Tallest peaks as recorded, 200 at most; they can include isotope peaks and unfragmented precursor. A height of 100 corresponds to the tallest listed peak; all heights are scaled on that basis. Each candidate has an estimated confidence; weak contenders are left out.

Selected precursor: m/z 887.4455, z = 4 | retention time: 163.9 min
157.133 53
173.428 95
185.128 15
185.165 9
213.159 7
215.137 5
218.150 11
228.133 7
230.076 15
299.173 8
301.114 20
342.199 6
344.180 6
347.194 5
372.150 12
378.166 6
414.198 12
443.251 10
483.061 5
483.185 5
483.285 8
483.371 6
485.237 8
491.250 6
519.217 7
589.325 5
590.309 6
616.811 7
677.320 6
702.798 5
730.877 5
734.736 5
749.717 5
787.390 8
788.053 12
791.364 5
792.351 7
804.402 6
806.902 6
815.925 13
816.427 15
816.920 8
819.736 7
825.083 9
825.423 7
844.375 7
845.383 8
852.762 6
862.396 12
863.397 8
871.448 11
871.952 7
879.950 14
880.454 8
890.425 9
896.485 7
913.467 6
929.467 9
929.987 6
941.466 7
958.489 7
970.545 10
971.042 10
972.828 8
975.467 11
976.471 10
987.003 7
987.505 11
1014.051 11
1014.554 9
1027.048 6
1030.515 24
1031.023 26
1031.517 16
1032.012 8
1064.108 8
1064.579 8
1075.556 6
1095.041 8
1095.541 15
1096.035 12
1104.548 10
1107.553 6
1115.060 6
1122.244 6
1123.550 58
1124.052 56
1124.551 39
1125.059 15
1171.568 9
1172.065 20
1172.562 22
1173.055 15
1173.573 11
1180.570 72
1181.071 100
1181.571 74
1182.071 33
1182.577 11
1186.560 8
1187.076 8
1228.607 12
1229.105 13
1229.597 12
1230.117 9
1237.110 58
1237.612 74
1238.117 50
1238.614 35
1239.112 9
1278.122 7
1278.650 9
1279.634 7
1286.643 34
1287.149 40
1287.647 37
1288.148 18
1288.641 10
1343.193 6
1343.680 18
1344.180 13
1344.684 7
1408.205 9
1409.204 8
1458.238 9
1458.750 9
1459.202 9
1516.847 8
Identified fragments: [(157.133, "a(2)"), (185.128, "b(2)"), (185.165, "int IV-CO"), (213.159, "int IV"), (215.137, "int TI"), (218.150, "y(2)"), (228.133, "int IN"), (230.076, "int ND"), (299.173, "b(3)"), (301.114, "int NDA"), (342.199, "int EIV"), (344.180, "int TEI"), (347.194, "y(3)"), (378.166, "int FTE"), (414.198, "b(4)"), (443.251, "int TEIV"), (485.237, "b(5)"), (491.250, "int FTEI"), (589.325, "y(5)"), (616.811, "y(10)(2+)"), (730.877, "y(12)(2+)"), (787.390, "y(21)(3+)"), (804.402, "y(7)"), (815.925, "y(14)(2+)"), (816.427, "y(14)(2+) M+1"), (825.083, "y(22)(3+)"), (825.423, "y(22)(3+) M+1"), (844.375, "b(8)-H2O"), (845.383, "b(8)-NH3"), (862.396, "b(8)"), (863.397, "b(8) M+1"), (871.448, "y(15)-NH3(2+)"), (871.952, "y(15)-NH3(2+) M+1"), (879.950, "y(15)(2+)"), (880.454, "y(15)(2+) M+1"), (941.466, "y(8)"), (975.467, "b(9)"), (976.471, "b(9) M+1"), (987.003, "y(17)(2+)"), (987.505, "y(17)(2+) M+1"), (1030.515, "y(18)(2+)"), (1031.023, "y(18)(2+) M+1"), (1031.517, "y(18)(2+) M+2"), (1032.012, "y(18)(2+) M+3"), (1095.041, "y(19)(2+)"), (1095.541, "y(19)(2+) M+1"), (1096.035, "y(19)(2+) M+2"), (1104.548, "y(9)"), (1123.550, "y(20)(2+)"), (1124.052, "y(20)(2+) M+1"), (1124.551, "y(20)(2+) M+2"), (1125.059, "y(20)(2+) M+3"), (1171.568, "y(21)-H2O(2+)"), (1172.065, "y(21)-NH3(2+)"), (1172.562, "y(21)-NH3(2+) M+1"), (1173.055, "y(21)-NH3(2+) M+2"), (1180.570, "y(21)(2+)"), (1181.071, "y(21)(2+) M+1"), (1181.571, "y(21)(2+) M+2"), (1182.071, "y(21)(2+) M+3"), (1228.607, "y(22)-NH3(2+)"), (1229.105, "y(22)-NH3(2+) M+1"), (1229.597, "y(22)-NH3(2+) M+2"), (1237.110, "y(22)(2+)"), (1237.612, "y(22)(2+) M+1"), (1238.117, "y(22)(2+) M+2"), (1238.614, "y(22)(2+) M+3"), (1278.122, "y(23)-NH3(2+)"), (1286.643, "y(23)(2+)"), (1287.149, "y(23)(2+) M+1"), (1287.647, "y(23)(2+) M+2"), (1288.148, "y(23)(2+) M+3"), (1343.193, "y(24)(2+)"), (1458.238, "y(26)(2+)"), (1458.750, "y(26)(2+) M+1")]
Rank 1: AINDAFTEIVINGESDVQGILDKYHNTIEEAK (99%)
Monoisotopic mass: 3545.7526 Da
Precursor mass error: +0.1 ppm
Intensity explained: 74%
Cleavages seen: 23 of 31
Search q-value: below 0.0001
Protein match: ABC transporter, solute-binding protein (CLOSTASPAR_01591, C0CX70)
Organism: [Clostridium] asparagiforme
Neutral mass: 3545.753 Da
Order not fixed by the main ion series: A1-I2, T7-E8, D16-V17, G19-I20, L21-D22, N26-T27, I28-E29, A31-K32

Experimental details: Study of urolithin metabolism by gut Enterocloster species. Cultures of E. asparagiformis, E. citroniae and E. pacaense were treated with urolithin M6 or DMSO vehicle, and untargeted proteomics was used to find proteins induced by the urolithin, leading to a 10-hydroxy urolithin dehydroxylase operon (uxd). Anaerobic cultures treated 4 h with 50 µM urolithin M6 or DMSO; cells pelleted, PBS-washed, sonicated in Tris/NaCl lysis buffer with protease inhibitors; soluble proteins analysed by untargeted LC-MS/MS on an Orbitrap Fusion. Sample details: material: cell lysate; treatment: vehicle (DMSO); time: 4 h. Digestion of the proteins employed trypsin. The peptides were measured on Orbitrap Fusion.